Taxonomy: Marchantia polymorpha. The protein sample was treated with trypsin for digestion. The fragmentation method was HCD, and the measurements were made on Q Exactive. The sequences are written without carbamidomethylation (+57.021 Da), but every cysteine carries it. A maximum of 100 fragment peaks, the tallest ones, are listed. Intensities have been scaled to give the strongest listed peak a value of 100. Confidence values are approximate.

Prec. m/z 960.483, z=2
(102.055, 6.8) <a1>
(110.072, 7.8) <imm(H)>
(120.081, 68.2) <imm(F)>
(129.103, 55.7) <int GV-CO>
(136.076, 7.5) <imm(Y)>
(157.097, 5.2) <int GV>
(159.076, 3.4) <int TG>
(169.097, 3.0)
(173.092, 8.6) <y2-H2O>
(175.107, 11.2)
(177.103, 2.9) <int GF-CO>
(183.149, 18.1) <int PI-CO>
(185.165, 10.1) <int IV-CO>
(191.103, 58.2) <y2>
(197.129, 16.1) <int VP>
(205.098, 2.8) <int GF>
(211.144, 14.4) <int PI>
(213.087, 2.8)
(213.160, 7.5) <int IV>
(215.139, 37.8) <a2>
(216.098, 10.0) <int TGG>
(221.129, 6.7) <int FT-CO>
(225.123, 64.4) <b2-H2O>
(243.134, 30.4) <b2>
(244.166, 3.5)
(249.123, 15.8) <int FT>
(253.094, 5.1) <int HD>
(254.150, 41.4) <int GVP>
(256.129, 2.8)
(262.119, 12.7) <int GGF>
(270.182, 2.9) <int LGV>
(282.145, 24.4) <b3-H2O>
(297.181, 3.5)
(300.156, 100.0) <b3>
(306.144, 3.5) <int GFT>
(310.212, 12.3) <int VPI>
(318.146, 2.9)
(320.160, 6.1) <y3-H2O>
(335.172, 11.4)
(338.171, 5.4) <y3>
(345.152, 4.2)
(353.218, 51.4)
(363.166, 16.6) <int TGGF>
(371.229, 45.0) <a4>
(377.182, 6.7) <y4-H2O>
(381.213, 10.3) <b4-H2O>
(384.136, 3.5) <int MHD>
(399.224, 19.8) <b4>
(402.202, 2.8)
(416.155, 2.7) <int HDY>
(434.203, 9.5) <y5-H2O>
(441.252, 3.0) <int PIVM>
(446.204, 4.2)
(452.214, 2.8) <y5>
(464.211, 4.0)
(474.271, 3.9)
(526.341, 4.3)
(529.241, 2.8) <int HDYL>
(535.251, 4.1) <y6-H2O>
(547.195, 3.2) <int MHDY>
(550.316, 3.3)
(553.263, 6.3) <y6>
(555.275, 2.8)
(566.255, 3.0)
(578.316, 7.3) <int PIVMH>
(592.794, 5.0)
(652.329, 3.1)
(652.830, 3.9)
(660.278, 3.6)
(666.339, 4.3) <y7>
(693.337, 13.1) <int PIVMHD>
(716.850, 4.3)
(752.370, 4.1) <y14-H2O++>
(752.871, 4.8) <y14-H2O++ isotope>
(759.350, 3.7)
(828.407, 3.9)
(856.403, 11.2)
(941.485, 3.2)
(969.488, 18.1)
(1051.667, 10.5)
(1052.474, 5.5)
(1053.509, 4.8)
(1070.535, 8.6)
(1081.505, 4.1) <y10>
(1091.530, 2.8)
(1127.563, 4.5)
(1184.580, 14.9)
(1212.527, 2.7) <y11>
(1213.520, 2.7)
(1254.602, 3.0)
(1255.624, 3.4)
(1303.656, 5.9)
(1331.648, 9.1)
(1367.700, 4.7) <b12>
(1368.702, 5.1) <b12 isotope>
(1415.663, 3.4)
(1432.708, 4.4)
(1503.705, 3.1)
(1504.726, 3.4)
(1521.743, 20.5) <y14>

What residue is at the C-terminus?
Alanine, symbol A.

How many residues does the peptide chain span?
The peptide has 18 residues.

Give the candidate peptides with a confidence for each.
ELGVPIVMHDYLTGGFTA
Estimated probability: 0.99
Other possibilities: nothing close